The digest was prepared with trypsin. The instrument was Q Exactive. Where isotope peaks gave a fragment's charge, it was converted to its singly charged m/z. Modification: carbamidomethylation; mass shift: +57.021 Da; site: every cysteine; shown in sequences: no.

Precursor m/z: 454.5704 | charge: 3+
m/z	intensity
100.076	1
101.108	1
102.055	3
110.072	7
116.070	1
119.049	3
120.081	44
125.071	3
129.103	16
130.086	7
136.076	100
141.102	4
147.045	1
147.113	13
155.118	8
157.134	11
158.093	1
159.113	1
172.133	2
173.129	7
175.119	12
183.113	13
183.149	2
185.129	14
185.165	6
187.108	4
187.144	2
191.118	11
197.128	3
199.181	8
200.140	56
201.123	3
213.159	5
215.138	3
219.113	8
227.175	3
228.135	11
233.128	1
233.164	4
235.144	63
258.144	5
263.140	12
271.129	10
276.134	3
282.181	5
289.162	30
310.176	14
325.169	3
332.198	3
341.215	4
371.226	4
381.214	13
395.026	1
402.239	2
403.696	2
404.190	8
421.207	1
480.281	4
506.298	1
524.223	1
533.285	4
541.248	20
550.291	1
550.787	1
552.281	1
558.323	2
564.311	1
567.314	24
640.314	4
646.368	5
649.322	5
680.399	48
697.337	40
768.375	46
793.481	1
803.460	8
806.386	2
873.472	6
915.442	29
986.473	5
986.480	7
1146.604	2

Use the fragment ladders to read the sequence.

Precursor record: m/z 454.5704 | charge 3+ | neutral mass 1360.689 Da.

Stepping through the y ions from the C-terminus, beginning from water plus a proton (19.018):
y1 175.119: +156.101 = R
y2 289.162: +114.043 = N
y3 404.190: +115.028 = D
y4 541.248: +137.058 = H
y5 640.314: +99.066 = V
y6 697.337: +57.023 = G
y7 768.375: +71.038 = A
y8 915.442: +147.067 = F
y9 986.480: +71.038 = A
The gap from the last y ion to the whole peptide (MH+) is 375.22, which corresponds to a gap of unknown composition

So far the sequence reads {375.22}AFAGVHDNR, with masses in place of the unread parts.

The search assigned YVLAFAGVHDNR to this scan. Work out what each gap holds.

YVL weighs 375.216, for the gap of 375.22.
Calculated mass 1360.689 Da; observed 1360.689 Da.

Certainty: confident, 99%
Ions assigned:
H immonium: 110.072
F immonium: 120.081
Y immonium: 136.076
LA-28 internal: 157.134
y(1)-17: 158.093
y(1): 175.119
LA internal: 185.129
VL-28 internal: 185.165
AF-28 internal: 191.118
VL internal: 213.159
AF internal: 219.113
AGV internal: 228.135
a(2): 235.144
b(2): 263.140
y(4)^2: 271.129
FAG internal: 276.134
y(2): 289.162
LAF internal: 332.198
y(3): 404.190
y(4)-17: 524.223
y(4): 541.248
y(10)^2: 550.291
y(5): 640.314
y(6): 697.337
y(7): 768.375
y(8): 915.442
y(9): 986.480